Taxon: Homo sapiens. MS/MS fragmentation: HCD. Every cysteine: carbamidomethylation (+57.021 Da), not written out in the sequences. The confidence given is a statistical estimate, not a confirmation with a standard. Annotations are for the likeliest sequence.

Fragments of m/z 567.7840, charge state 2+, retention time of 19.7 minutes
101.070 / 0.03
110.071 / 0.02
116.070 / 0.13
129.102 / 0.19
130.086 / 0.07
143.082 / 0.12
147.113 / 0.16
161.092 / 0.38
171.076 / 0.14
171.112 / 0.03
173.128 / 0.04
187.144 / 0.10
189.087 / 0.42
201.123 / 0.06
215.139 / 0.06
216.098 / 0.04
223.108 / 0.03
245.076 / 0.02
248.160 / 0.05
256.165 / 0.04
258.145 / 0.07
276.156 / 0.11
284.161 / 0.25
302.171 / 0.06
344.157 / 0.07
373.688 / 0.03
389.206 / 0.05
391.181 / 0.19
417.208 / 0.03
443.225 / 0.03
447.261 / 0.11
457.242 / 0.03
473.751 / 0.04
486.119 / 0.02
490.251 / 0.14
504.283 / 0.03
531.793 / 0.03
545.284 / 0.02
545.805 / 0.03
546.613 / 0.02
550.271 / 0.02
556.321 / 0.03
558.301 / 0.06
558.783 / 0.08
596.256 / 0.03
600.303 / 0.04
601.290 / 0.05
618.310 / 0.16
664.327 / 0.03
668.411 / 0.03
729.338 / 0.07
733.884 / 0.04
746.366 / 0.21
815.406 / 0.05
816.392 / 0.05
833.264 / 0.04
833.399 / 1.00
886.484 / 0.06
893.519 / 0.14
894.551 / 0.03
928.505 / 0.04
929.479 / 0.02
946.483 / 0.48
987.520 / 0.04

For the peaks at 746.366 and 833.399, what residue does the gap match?
They sit 87.033 apart, and that matches serine (S) (residue mass 87.032).

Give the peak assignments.
y7+: 833.399
y8+: 946.483
b2+: 189.087
a2+: 161.092
b3-H2O+: 284.161
y6+: 746.366
y1-H2O+: 129.102
y3+: 391.181
y1+: 147.113
y5+: 618.310
b2-H2O+: 171.076
y4+: 490.251
y2+: 276.156
TL-CO internal: 187.144
parent-H2O++: 558.783
y6-NH3+: 729.338
y1-NH3+: 130.086
SQQ internal: 344.157
y2-H2O+: 258.145
LS internal: 201.123
b3+: 302.171
TL internal: 215.139
b4+: 389.206
y5-NH3+: 601.290
SQ internal: 216.098
y5-H2O+: 600.303
y8++: 473.751
LS-CO internal: 173.128
y6++: 373.688
SQQV internal: 443.225
y7++: 417.208
Q immonium: 101.070
LSQQ internal: 457.242
DE internal: 245.076

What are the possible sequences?
STLSQQVDEK, probability 99%